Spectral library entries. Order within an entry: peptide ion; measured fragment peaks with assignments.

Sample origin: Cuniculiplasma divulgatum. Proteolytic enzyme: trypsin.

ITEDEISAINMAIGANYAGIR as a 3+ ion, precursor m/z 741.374
86.093 [0.068]
233.148 [0.030]
345.221 [0.043] (y3)
416.259 [0.035] (y4)
467.755 [0.037] (y9 2+)
543.127 [0.029]
543.769 [0.037]
579.325 [0.043] (y5)
588.253 [0.049] (b5)
680.712 [0.045]
690.057 [0.082]
693.360 [0.118] (y6)
694.351 [0.032]
697.715 [0.043]
700.372 [0.205]
701.355 [0.166]
717.637 [0.029]
720.880 [0.038]
725.403 [0.038]
728.841 [0.038]
729.858 [0.045]
735.704 [0.075] (parent-NH3 3+)
736.375 [0.096]
736.868 [0.034]
746.346 [0.100]
750.376 [0.045]
754.357 [0.036]
758.342 [0.072]
764.405 [0.063] (y7)
765.797 [0.034]
765.865 [0.029]
766.328 [0.030]
769.045 [0.075]
775.090 [0.056]
776.069 [0.039]
783.894 [0.030]
785.670 [0.044]
800.062 [0.033]
804.051 [0.068]
804.719 [0.037]
821.427 [0.709] (y8)
823.416 [0.052]
859.405 [0.058] (b8)
892.791 [0.052]
893.445 [0.039]
896.469 [0.103]
904.443 [0.031]
934.514 [0.280] (y9)
935.482 [0.087]
950.974 [0.029]
972.495 [0.045] (b9)
1005.544 [0.123] (y10)
1015.478 [0.066]
1016.003 [0.082]
1022.564 [0.050]
1073.622 [0.036]
1086.537 [0.096] (b10)
1104.020 [0.032]
1217.566 [0.067] (b11)
1288.605 [0.228] (b12)
1475.729 [0.197]
1503.785 [0.055] (y15-H2O)
2133.032 [0.064]
2222.107 [1.000] (parent)
Est. probability: 99%